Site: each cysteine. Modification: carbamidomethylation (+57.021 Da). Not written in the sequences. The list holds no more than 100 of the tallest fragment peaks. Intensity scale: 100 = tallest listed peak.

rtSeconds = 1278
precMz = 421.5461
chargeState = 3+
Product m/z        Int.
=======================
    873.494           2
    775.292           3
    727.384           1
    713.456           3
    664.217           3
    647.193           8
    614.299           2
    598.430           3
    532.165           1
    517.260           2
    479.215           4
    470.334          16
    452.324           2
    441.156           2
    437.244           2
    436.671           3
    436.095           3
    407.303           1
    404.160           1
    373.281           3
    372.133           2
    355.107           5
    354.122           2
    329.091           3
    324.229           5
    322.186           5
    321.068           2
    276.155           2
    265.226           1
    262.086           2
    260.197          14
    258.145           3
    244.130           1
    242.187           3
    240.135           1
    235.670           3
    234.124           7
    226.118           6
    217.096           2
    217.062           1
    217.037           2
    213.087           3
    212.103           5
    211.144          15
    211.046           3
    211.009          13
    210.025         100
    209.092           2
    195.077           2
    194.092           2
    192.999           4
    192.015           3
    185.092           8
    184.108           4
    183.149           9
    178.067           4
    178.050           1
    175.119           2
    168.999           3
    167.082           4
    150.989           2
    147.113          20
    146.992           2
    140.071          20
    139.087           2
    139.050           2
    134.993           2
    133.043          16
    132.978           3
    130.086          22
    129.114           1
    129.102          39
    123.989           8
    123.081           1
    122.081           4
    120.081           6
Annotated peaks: y1-H2O 129.102; y1-NH3 130.086; Imm-C(cam) 133.043; y1 147.113; b2-H2O 212.103; b2-NH3 213.087; y4^2 235.670; y2-H2O 242.187; y2 260.197; internal PLL 324.229; b3-H2O 372.133; y3 373.281; internal CDK 404.160; internal CCD 436.095; b7-H2O^2 436.671; y7^2 437.244; y4-H2O 452.324; y4 470.334; y8^2 517.260; b4-H2O 532.165; y5 598.430; b5-H2O 647.193; y6 713.456; b6-H2O 775.292; y7 873.494
ID: QTCCDKPLLK, secure
Explained intensity: 39%
Bond coverage: 8 of 9
From protein: Albumin (Alb, P07724)
Location: 300-309
Organism: Mus musculus
Measured neutral mass: 1261.616 Da
Specificity: one end was not made by the enzyme

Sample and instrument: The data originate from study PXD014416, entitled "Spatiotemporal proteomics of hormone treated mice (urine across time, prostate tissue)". The sample was obtained from Mus musculus. Sample conditions: material: urine; treatment: untreated (before hormone pellet); time: 0 weeks. For digestion, trypsin was used. Spectra were acquired by HCD fragmentation; the instrument was Q Exactive.